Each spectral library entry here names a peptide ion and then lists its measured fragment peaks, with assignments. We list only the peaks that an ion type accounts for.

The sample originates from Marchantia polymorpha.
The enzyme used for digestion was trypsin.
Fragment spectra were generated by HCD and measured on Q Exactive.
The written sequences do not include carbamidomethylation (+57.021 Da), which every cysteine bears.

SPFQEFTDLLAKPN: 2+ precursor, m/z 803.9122
101.072 [7] = immonium Q, 102.056 [5] = immonium E, 120.081 [54] = immonium F, 133.061 [5] = y1, 157.098 [24] = a2, 185.093 [22] = b2, 200.140 [19] = internal AK, 212.104 [5] = y2-H2O,
213.088 [11] = y2-NH3, 226.155 [4] = internal KP, 229.120 [4] = internal DL, 230.114 [100] = y2, 258.109 [5] = internal QE, 276.136 [8] = internal FQ, 314.151 [9] = b3-H2O, 332.163 [9] = b3,
358.210 [20] = y3, 373.188 [10] = internal PFQ, 405.178 [7] = internal FQE, 412.222 [4] = y4-NH3, 413.237 [3] = internal DLLA, 429.247 [13] = y4, 432.223 [4] = a4, 443.193 [3] = b4-NH3,
460.219 [13] = b4, 502.231 [4] = internal PFQE, 542.330 [8] = y5, 561.266 [4] = a5, 571.248 [3] = b5-H2O, 589.263 [11] = b5, 655.411 [3] = y6, 736.328 [4] = b6,
770.435 [3] = y7, 795.402 [3] = p-NH3++, 871.487 [6] = y8, 952.397 [7] = b8, 1018.554 [8] = y9, 1047.464 [4] = b9-H2O, 1048.475 [5] = b9-NH3, 1065.483 [8] = b9,
1147.593 [6] = y10, 1178.562 [3] = b10, 1232.569 [3] = b11-NH3, 1275.655 [4] = y11
Confidence: secure

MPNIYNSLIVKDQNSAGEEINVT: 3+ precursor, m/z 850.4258
101.071 [48] = immonium Q, 102.056 [100] = y1-H2O, 104.054 [32] = immonium M, 136.076 [76] = immonium Y, 201.107 [22] = a2, 201.124 [46] = y2-H2O, 216.099 [23] = internal SAG, 219.135 [62] = y2,
315.168 [33] = y3-H2O, 316.116 [35] = internal GEE, 325.188 [43] = internal PNI, 343.145 [58] = b3, 357.179 [21] = internal EIN, 456.226 [73] = b4, 488.250 [22] = internal PNIY, 619.293 [26] = b5,
820.359 [34] = b7, 894.947 [22] = b16++, 914.440 [23] = b17-H2O++, 916.418 [29] = b8-NH3, 933.443 [41] = b8, 987.984 [70] = b18++, 1029.488 [32] = b9-NH3, 1043.487 [22] = b19-H2O++,
1043.989 [36] = b19-NH3++, 1046.551 [75] = b9, 1047.517 [21] = y19++, 1052.515 [95] = b19++, 1145.590 [45] = b10, 1166.058 [26] = b21++
Confidence: secure

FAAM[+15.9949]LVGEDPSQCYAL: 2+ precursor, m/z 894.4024
101.072 [11] = immonium Q, 120.081 [11] = immonium F, 132.103 [9] = y1, 133.043 [17] = immonium C(cam), 136.076 [100] = immonium Y, 203.140 [14] = y2, 219.114 [8] = b2, 290.118 [9] = internal AAM[+15.9949],
290.152 [11] = b3, 295.141 [10] = internal PSQ-H2O, 313.155 [14] = internal PSQ, 332.165 [9] = internal AM[+15.9949]L, 360.196 [6] = internal M[+15.9949]LV, 366.206 [6] = y3, 395.139 [18] = internal CYA, 403.200 [6] = internal AAM[+15.9949]L,
428.180 [8] = internal DPSQ, 431.233 [4] = internal AM[+15.9949]LV, 437.185 [22] = b4, 473.181 [9] = internal PSQC, 486.272 [9] = b5-CH4SO, 522.276 [12] = a5, 526.239 [5] = y4, 550.272 [27] = b5,
585.339 [15] = b6-CH4SO, 621.350 [14] = a6, 649.341 [41] = b6, 835.397 [12] = b8, 838.371 [7] = y7, 950.431 [19] = b9, 1139.467 [5] = y10
Confidence: secure

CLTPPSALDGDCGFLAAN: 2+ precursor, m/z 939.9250
120.081 [100] = immonium F, 133.044 [8] = a1, 133.061 [75] = y1, 187.071 [18] = y2-NH3, 204.098 [46] = y2, 246.128 [26] = a2, 256.130 [7] = internal PSA, 256.167 [7] = internal LAA,
274.123 [44] = b2, 275.134 [14] = y3, 282.146 [11] = internal PPS, 357.162 [9] = b3-H2O, 375.170 [83] = b3, 388.218 [10] = y4, 466.267 [10] = internal PPSAL, 581.293 [17] = internal PPSALD,
656.311 [5] = b6, 727.344 [12] = b7, 840.429 [15] = b8, 955.449 [6] = b9, 1344.542 [11] = b13, 1491.612 [7] = b14
Confidence: secure

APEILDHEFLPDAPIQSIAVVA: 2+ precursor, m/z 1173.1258
101.071 [19] = immonium Q, 110.072 [5] = immonium H, 141.103 [8] = a2, 169.097 [14] = b2, 171.113 [11] = y2-H2O, 189.123 [9] = y2, 270.182 [6] = y3-H2O, 272.163 [9] = internal SIA,
284.122 [20] = internal PDA, 284.198 [5] = internal IAV, 298.141 [5] = b3, 311.173 [11] = internal IQS-H2O, 326.172 [5] = internal LPD, 329.183 [5] = internal IQS, 339.203 [67] = internal PIQ, 371.232 [7] = internal SIAV,
381.177 [8] = internal PDAP, 400.220 [8] = internal QSIA, 410.242 [5] = internal APIQ, 426.235 [17] = internal PIQS, 494.262 [15] = internal PDAPI, 539.319 [7] = internal PIQSI, 610.359 [16] = internal PIQSIA, 622.323 [26] = internal PDAPIQ,
639.338 [5] = b6, 724.856 [16] = b13++, 773.389 [10] = b14++, 776.399 [6] = b7, 829.928 [9] = b15++, 893.961 [11] = b16++, 894.465 [13] = b16++ M+1, 905.435 [12] = b8,
928.467 [18] = b17-H2O++, 928.969 [23] = b17-NH3++, 937.473 [20] = b17++, 985.006 [10] = b18-H2O++, 985.507 [14] = b18-NH3++, 994.004 [7] = b18++, 1021.012 [8] = b19-NH3++, 1029.537 [17] = b19++,
1052.505 [27] = b9, 1165.592 [100] = b10, 1377.681 [13] = b12, 1448.706 [34] = b13
Confidence: secure

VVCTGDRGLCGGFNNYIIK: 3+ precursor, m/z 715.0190
120.081 [18] = immonium F, 129.103 [46] = y1-H2O, 130.086 [12] = y1-NH3, 133.043 [35] = immonium C(cam), 136.076 [21] = immonium Y, 147.113 [29] = y1, 171.149 [100] = a2, 199.144 [34] = b2,
260.197 [20] = y2, 359.176 [7] = b3, 373.282 [5] = y3, 764.430 [6] = y6, 842.421 [21] = y15++, 892.940 [27] = y16++, 972.957 [57] = y17++, 1025.539 [6] = y9
Confidence: secure